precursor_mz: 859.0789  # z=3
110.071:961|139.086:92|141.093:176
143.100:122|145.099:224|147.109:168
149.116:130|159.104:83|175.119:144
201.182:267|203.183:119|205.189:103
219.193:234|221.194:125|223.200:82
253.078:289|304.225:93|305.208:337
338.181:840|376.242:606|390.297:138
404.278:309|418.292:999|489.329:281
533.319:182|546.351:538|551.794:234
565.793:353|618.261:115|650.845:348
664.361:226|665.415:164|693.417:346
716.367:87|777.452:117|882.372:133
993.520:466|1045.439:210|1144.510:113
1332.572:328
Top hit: [iTRAQ8plex]-VEMITDHIGMVYSGMGPDYR
Probability correct: 99%
Modifications: an iTRAQ 8-plex tag on the N-terminus
Formula: C105[13C]7H175N28[15N]O34S3
Calculated monoisotopic mass: 2574.2224 Da
Backbone bonds with an ion: 13 of 19
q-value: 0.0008
Organism: Penaeus vannamei
Measured neutral mass: 2574.215 Da
Residues whose order the peaks leave open: T5-D6, S13-D18
Labelled peaks: 175.12 (y1); 338.18 (y2); 882.37 (y8); 1045.44 (y9); 1144.51 (y10); 1332.57 (y12); 404.28 (b1); 533.32 (b2); 664.36 (b3); 777.45 (b4); 993.52 (b6); 565.79 (b7++); 650.85 (b9++); 716.37 (b10++); 110.07 (imm H)

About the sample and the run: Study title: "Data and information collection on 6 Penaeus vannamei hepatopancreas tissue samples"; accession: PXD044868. Sampled organism(s): Penaeus vannamei. Sample conditions: material: hepatopancreas; treatment: white spot syndrome virus infection; time: 12 h post infection. Enzyme used for proteolysis: trypsin. These spectra were measured on Q Exactive HF.